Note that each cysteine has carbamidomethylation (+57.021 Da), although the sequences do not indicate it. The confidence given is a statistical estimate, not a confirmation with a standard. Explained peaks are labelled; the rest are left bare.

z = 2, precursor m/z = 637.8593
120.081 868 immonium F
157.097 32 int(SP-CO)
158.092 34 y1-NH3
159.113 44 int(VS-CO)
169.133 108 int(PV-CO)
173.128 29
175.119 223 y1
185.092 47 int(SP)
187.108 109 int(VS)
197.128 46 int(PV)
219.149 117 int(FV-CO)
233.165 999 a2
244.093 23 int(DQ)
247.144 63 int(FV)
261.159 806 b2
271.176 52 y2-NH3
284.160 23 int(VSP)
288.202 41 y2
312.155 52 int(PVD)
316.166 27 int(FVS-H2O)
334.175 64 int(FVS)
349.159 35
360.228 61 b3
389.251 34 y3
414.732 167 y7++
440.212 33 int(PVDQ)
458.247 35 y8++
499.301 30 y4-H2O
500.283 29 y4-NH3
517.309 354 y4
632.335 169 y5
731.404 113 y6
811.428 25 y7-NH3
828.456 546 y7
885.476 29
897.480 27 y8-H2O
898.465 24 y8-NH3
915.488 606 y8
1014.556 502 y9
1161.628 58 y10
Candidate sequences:
- IFVSPVDQTIR	99%
PTMs: none
Elemental formula: C58H95N15O17
Calculated monoisotopic mass: 1273.7030 Da
Cleavages seen: 10 of 10
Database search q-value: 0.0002
Protein match: Nitrogen regulatory protein P-II (glnB, P0A3F4)
Residues: 91-101
Species: Synechococcus elongatus
Neutral mass: 1273.704 Da
Residues the ladder does not order: none

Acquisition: The analysed material came from Synechococcus elongatus PCC 7942 = FACHB-805. Sample details: strain: PCC 7942; material: isolated thylakoid membranes; genotype: wild type; medium: BG11; treatment: growth light (40 µmol photons m-2 s-1); time: 14 days. Proteins were subjected to digestion with trypsin. The instrument used was Q Exactive.